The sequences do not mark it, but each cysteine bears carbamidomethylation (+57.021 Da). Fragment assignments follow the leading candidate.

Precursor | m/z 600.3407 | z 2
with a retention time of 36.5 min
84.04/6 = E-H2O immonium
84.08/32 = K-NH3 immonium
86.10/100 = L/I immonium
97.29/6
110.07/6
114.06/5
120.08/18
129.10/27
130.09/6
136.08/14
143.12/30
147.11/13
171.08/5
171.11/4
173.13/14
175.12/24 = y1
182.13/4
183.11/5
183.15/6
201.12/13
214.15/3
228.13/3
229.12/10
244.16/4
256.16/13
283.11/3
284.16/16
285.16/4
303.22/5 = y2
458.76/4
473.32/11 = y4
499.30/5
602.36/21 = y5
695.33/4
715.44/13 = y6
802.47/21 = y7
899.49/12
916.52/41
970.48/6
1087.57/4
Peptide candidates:
* VPNSSLEVAKR (low)
* VPSNSLEVAKR (very low)
The peaks leave doubt about the order of one residue pair.

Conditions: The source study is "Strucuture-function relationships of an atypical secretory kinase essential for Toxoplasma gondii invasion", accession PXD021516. Sample origin: Toxoplasma gondii GT1. The proteins were cleaved with trypsin. Instrument = Q Exactive Plus.